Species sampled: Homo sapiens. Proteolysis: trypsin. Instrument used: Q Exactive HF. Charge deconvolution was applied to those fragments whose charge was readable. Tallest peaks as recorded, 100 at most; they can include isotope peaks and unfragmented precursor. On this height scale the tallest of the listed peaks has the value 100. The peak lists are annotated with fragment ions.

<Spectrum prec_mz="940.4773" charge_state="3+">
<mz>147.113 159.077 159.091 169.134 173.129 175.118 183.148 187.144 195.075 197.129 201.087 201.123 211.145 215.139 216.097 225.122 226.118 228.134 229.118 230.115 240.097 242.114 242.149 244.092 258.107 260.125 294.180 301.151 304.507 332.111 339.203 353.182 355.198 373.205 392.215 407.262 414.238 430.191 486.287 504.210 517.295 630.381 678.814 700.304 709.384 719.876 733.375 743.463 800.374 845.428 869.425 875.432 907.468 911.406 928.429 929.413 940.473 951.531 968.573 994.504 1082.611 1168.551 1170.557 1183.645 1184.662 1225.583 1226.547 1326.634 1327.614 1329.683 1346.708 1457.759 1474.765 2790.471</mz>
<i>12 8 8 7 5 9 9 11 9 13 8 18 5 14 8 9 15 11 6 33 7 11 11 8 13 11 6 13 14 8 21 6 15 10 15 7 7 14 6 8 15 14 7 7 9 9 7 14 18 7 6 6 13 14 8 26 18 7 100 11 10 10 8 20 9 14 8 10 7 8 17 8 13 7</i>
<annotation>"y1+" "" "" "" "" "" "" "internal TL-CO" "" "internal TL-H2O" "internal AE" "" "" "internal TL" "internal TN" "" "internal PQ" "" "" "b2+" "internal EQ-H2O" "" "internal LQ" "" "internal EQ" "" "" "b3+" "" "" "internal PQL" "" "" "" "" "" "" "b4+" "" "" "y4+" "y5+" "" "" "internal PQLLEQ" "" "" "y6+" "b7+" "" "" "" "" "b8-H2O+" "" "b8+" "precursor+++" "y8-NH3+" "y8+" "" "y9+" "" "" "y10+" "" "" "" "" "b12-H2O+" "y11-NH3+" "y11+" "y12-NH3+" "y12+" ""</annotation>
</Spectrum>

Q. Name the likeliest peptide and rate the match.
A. TQAEIEQEMATLQYTNPQLLEQLK
ID confidence: 99%